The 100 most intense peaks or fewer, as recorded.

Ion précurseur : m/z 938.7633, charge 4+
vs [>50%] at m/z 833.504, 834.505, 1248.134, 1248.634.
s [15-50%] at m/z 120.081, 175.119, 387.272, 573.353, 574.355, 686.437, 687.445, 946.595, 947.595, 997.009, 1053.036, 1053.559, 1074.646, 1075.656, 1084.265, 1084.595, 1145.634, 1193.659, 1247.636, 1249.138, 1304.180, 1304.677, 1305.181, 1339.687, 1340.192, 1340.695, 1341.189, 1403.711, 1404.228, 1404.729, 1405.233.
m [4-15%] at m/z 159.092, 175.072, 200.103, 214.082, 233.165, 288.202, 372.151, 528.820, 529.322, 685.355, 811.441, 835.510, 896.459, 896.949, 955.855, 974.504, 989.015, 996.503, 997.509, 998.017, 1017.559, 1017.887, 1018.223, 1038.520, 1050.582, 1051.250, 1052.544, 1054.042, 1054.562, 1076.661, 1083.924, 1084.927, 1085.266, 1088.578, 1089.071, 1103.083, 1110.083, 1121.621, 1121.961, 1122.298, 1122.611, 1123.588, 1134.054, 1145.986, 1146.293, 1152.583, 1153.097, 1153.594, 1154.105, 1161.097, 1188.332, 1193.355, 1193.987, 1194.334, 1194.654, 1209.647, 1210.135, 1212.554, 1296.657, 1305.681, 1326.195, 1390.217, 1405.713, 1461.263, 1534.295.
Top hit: SSGSALTVWGTGNPRRQFIYSLDLAQLFIWVLR
Certainty: good, 90%
Competing matches: none
Molecular formula: C174H267N47O46 | Precursor error: +6.5 ppm | Explained intensity: 62% | Cleavages seen: 13 of 32 | Species: Homo sapiens | Precursor neutral mass: 3751.024 Da | Order not shown by the fragments: G3-A5, T7-D23
Fragment assignments:
imm. F	120.08
imm. W	159.09
b2	175.07
y1	175.12
int(AQ)	200.10
b3-H2O	214.08
y2	288.20
b5-H2O	372.15
y3	387.27
y4	573.35
y4 iso1	574.36
b8-H2O	685.36
y5	686.44
y5 iso1	687.45
y6	833.50
y6 iso1	834.51
y6 iso2	835.51
y7	946.60
y7 iso1	947.60
y8	1074.65
y8 iso1	1075.66
y8 iso2	1076.66
y27+++	1083.92
y27+++ iso1	1084.27
y27+++ iso2	1084.60
y27+++ iso3	1084.93
y28+++	1121.62
y28+++ iso1	1121.96
y28+++ iso2	1122.30
b23++	1247.64
b23++ iso1	1248.13
b23++ iso2	1248.63
b23++ iso3	1249.14
b24++	1304.18
b24++ iso1	1304.68
b24++ iso2	1305.18
b24++ iso3	1305.68
b25++	1339.69
b25++ iso1	1340.19
b25++ iso2	1340.70
b25++ iso3	1341.19
b26++	1403.71

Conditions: The specimen is from Homo sapiens. The proteins had been digested by trypsin. Ion dissociation was performed by HCD.